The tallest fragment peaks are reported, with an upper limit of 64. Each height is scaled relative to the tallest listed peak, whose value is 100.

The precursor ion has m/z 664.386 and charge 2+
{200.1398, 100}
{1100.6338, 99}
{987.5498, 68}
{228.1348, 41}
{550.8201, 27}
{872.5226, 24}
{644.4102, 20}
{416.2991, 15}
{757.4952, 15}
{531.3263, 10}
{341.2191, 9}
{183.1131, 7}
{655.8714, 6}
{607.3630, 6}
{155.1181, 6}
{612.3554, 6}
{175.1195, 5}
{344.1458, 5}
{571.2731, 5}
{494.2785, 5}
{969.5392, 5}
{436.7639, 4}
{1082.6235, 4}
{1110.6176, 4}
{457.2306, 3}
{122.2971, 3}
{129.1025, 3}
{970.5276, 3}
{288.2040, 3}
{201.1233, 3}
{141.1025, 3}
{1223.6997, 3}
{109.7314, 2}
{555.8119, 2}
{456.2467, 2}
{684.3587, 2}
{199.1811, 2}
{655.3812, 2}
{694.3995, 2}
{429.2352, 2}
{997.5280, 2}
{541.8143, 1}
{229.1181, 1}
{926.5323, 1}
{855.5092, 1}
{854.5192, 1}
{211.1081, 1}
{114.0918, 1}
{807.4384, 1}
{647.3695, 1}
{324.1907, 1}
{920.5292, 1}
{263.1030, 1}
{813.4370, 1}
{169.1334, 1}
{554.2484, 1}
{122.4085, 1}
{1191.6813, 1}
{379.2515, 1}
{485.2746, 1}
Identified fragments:
- 175.1195: y1
- 288.2040: y2
- 416.2991: y3
- 531.3263: y4
- 644.4102: y5
- 757.4952: y6
- 379.2515: y6++
- 872.5226: y7
- 436.7639: y7++
- 987.5498: y8
- 494.2785: y8++
- 1100.6338: y9
- 550.8201: y9++
- 607.3630: y10++
- 228.1348: b2
- 341.2191: b3
- 456.2467: b4
- 571.2731: b5
- 684.3587: b6
- 854.5192: y7-H2O
- 969.5392: y8-H2O
- 970.5276: y8-NH3
- 485.2746: y8-H2O++
- 1082.6235: y9-H2O
- 541.8143: y9-H2O++
- 211.1081: b2-NH3
- 324.1907: b3-NH3
- 554.2484: b5-NH3
- 200.1398: a2
- 655.3812: prec-H2O++
- 655.8714: prec-NH3++
- 201.1233: int LD-CO
- 229.1181: int LD
- 344.1458: int LDD
- 457.2306: int ILDD
Best match: NILDDIIDKIR, confident, 99%
Modified residues: none; Calculated monoisotopic mass: 1326.7507 Da; Matched intensity: 90%; Bonds covered: 10 of 10; From protein: Uncharacterized protein (MMP1057, Q6LYD4); Organism: Methanococcus maripaludis; Stretches of unproven order: none

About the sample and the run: Species listed for the study: Nitratidesulfovibrio vulgaris str. Hildenborough and Methanococcus maripaludis S2. Sample details: treatment: monoculture; material: whole cells; medium: CCMA medium, anaerobic, 37 °C; time: stationary phase. Proteins were cut into peptides with trypsin. Fragmentation was carried out by HCD, with Orbitrap Exploris 480 as the instrument.